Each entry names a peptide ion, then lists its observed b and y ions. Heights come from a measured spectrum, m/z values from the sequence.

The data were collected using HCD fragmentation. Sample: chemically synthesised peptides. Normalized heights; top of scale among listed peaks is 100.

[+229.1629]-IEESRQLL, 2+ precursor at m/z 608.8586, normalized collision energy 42
132.102	30 = y1+
245.186	14 = y2+
343.254	67 = b1+
373.245	3 = y3+
422.740	100 = b5++
472.297	86 = b2+
486.769	23 = b6++
543.311	9 = b7++
601.339	99 = b3+
616.378	70 = y5+
688.371	47 = b4+
745.420	22 = y6+
844.473	15 = b5+
874.463	35 = y7+

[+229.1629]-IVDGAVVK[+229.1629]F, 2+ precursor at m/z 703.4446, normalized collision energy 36
343.254	67 = b1+
442.323	31 = b2+
523.344	49 = y2+
557.350	100 = b3+
614.371	15 = b4+
620.905	37 = b8++
622.413	41 = y3+
685.408	53 = b5+
721.481	21 = y4+
784.477	54 = b6+
792.518	8 = y5+
849.540	93 = y6+
883.545	34 = b7+
964.567	40 = y7+
1063.635	58 = y8+

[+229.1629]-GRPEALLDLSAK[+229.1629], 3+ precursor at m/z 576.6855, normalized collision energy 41
222.150	5 = b2++
335.198	20 = b4++
370.716	12 = b5++
376.276	34 = y1+
427.258	17 = b6++
443.293	4 = b2+
447.313	28 = y2+
483.800	9 = b7++
534.345	47 = y3+
541.314	100 = b8++
597.856	8 = b9++
641.372	8 = b10++
647.429	34 = y4+
669.388	5 = b4+
740.425	5 = b5+
762.456	21 = y5+
853.509	9 = b6+
875.540	11 = y6+
966.593	3 = b7+
1059.661	3 = y8+
1081.620	22 = b8+
1285.756	2 = y10+

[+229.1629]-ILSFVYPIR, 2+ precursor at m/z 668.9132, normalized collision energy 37
175.119	85 = y1+
288.203	4 = y2+
343.254	67 = b1+
385.256	24 = y3+
456.338	33 = b2+
543.370	30 = b3+
548.319	12 = y4+
647.388	11 = y5+
690.439	64 = b4+
789.507	100 = b5+
794.456	13 = y6+
881.488	44 = y7+
952.570	61 = b6+
994.572	86 = y8+
1049.623	3 = b7+
1162.707	13 = b8+

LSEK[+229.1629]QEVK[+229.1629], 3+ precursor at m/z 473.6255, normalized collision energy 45
201.123	12 = b2+
376.276	100 = y1+
475.344	58 = y2+
545.355	6 = y5++
604.387	18 = y3+
609.877	2 = y6++
653.393	2 = y7++
687.424	4 = b4+
732.445	6 = y4+